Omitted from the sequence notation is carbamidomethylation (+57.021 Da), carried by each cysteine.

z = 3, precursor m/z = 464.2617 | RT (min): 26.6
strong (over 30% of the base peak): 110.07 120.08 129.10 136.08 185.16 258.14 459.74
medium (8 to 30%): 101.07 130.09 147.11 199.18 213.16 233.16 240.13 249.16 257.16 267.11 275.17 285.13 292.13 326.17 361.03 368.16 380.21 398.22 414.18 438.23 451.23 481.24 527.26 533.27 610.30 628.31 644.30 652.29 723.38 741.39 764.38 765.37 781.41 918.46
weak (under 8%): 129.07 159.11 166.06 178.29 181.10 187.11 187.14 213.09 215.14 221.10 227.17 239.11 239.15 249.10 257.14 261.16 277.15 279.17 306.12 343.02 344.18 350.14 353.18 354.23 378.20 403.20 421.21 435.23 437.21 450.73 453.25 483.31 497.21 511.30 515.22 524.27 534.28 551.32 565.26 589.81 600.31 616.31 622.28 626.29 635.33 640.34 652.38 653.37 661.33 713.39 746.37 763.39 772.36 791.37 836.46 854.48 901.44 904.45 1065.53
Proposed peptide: VILFHETLYQK [99%]
PTMs: none | Elemental formula: C67H103N15O17 | Precursor mass error: -1.7 ppm | Bond coverage: 8 of 10 | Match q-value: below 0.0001 | Measured neutral mass: 1389.763 Da | Termini: one end was not made by the enzyme | Order not fixed by the main ion series: V1-I2, E6-T7
Annotation:
immonium Q 101.07
immonium H 110.07
immonium F 120.08
y(1)-H2O 129.10
y(1)-NH3 130.09
immonium Y 136.08
y(1) 147.11
a(2) 185.16
internal TL-CO 187.14
internal IL-CO 199.18
b(2) 213.16
internal TL 215.14
internal IL 227.17
internal LF-CO 233.16
internal HE-CO 239.11
internal HE-H2O 249.10
internal LY-CO 249.16
internal FH-CO 257.14
y(2)-H2O 257.16
y(2)-NH3 258.14
internal LF 261.16
internal HE 267.11
y(2) 275.17
internal LY 277.15
internal FH 285.13
internal YQ 292.13
internal ETL-H2O 326.17
internal ETL 344.18
internal HET-H2O 350.14
internal HET 368.16
internal TLY 378.20
internal LFH 398.22
internal FHE 414.18
y(3)-NH3 421.21
y(3) 438.23
y(7)-H2O²⁺ 450.73
y(7)-NH3²⁺ 451.23
y(7)²⁺ 459.74
internal HETL 481.24
internal ILFH 511.30
internal FHET 515.22
y(8)-H2O²⁺ 524.27
internal LFHE 527.26
y(8)²⁺ 533.27
y(4) 551.32
y(9)²⁺ 589.81
y(6)-H2O 763.39
y(6)-NH3 764.38
y(6) 781.41
y(7)-NH3 901.44
y(7) 918.46
y(8) 1065.53

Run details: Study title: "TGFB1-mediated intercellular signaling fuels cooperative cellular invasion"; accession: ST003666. Material from Homo sapiens was analysed. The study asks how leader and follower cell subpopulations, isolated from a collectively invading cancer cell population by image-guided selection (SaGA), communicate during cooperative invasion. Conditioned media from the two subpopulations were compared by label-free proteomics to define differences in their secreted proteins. Sample details: material: conditioned medium; strain: leader subpopulation. Protein digestion was performed with trypsin. Run on Thermo Orbitrap Fusion Lumos Tribrid, fragmented with HCD.